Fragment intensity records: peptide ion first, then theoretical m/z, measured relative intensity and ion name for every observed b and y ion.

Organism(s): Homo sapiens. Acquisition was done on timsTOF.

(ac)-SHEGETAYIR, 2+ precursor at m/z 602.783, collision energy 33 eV
267.109/239 <b2>
451.266/392 <y3>
522.303/244 <y4>
623.351/318 <y5>
683.263/512 <b6>
809.415/842 <y7>
917.364/145 <b8>
938.458/999 <y8>
1075.517/227 <y9>

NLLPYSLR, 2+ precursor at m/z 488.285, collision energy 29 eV
228.134/512 <b2>
341.218/207 <b3>
375.235/327 <y3>
538.298/142 <y4>
635.351/965 <y5>
748.435/999 <y6>
861.519/207 <y7>

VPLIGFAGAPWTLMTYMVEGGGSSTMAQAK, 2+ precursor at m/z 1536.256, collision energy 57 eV
423.297/938 <b4>
548.286/999 <y5>
698.424/666 <b7>
826.482/592 <b9>
937.441/962 <y10>

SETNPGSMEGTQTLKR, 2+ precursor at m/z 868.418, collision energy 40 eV
303.214/922 <y2>
416.298/781 <y3>
529.225/666 <b5>
803.473/999 <y7>
932.516/538 <y8>
1063.556/448 <y9>
1207.610/781 <y11>
1304.663/756 <y12>